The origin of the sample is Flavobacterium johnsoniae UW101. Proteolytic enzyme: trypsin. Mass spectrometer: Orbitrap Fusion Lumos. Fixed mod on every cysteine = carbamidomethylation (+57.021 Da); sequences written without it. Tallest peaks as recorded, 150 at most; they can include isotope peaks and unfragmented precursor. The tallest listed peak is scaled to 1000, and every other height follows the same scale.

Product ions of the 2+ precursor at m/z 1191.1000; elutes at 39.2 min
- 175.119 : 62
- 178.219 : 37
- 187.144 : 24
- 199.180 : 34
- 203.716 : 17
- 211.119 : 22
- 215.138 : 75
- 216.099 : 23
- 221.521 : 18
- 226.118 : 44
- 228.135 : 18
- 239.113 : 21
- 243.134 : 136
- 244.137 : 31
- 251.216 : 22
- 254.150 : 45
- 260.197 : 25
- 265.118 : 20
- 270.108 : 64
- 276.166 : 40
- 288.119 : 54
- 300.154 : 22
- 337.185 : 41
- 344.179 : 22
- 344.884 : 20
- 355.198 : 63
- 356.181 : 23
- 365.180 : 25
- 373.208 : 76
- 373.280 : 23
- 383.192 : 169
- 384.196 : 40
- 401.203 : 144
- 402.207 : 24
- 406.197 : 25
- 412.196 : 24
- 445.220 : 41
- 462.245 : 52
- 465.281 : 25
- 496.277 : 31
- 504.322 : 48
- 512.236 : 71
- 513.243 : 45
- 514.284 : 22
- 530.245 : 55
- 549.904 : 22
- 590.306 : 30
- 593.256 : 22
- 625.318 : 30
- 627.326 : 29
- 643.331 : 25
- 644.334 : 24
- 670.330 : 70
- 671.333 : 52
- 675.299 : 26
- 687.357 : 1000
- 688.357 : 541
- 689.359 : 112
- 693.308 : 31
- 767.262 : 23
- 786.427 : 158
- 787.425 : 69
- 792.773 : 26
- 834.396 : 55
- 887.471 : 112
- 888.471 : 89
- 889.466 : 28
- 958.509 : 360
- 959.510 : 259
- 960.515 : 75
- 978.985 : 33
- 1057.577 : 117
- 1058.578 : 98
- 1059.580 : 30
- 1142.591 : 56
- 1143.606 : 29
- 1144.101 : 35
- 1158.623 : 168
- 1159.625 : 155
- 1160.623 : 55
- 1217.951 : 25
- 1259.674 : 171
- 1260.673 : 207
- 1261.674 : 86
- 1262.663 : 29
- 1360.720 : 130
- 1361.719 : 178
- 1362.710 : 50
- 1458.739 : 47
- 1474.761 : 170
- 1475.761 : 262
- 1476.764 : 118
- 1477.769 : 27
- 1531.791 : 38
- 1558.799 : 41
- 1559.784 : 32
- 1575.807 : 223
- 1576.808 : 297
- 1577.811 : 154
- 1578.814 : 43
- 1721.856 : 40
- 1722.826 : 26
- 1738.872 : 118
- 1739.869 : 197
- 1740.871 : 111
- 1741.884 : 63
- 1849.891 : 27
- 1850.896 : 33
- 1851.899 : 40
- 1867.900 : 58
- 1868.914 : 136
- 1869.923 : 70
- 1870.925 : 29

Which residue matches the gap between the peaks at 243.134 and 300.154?
For a gap of 57.020, the match is glycine (G), with residue mass 57.021.

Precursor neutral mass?
Applying (m/z − 1.00728) × 2 yields 2380.185 Da.

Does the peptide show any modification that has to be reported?
Modifications to report: none.

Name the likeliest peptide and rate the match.
1. IEGTIEYTNTTTVATVPQWTR, 99%

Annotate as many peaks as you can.
175.12 y1, 276.17 y2, 462.25 y3, 590.31 y4, 687.36 y5, 786.43 y6, 887.47 y7, 958.51 y8, 1057.58 y9, 1158.62 y10, 1259.67 y11, 1360.72 y12, 1474.76 y13, 1575.81 y14, 1738.87 y15, 1867.90 y16, 243.13 b2, 300.15 b3, 401.20 b4, 514.28 b5, 643.33 b6, 445.22 y3-NH3, 670.33 y5-NH3, 1721.86 y15-NH3, 1849.89 y16-H2O, 383.19 b4-H2O, 496.28 b5-H2O, 625.32 b6-H2O, 215.14 a2, 373.21 a4, 216.10 internal-TN, 226.12 internal-PQ, 265.12 internal-YT, 270.11 internal-EGT-H2O, 288.12 internal-EGT, 344.18 internal-TIE, 406.20 internal-IEY, 412.20 internal-PQW, 513.24 internal-PQWT, 244.14 b2 iso1, 384.20 b4-H2O iso1, 402.21 b4 iso1, 671.33 y5-NH3 iso1, 688.36 y5 iso1, 689.36 y5 iso2, 787.43 y6 iso1, 888.47 y7 iso1, 959.51 y8 iso1, 960.52 y8 iso2, 1058.58 y9 iso1, 1059.58 y9 iso2, 1159.63 y10 iso1, 1160.62 y10 iso2, 1260.67 y11 iso1, 1261.67 y11 iso2, 1361.72 y12 iso1, 1475.76 y13 iso1, 1476.76 y13 iso2, 1477.77 y13 iso3, 1576.81 y14 iso1, 1577.81 y14 iso2, 1578.81 y14 iso3, 1739.87 y15 iso1, 1740.87 y15 iso2, 1741.88 y15 iso3, 1850.90 y16-H2O iso1, 1851.90 y16-H2O iso2

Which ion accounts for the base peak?
The ion observed at m/z 687.357 is y5. It represents the last 5 residues (PQWTR), charge 1+.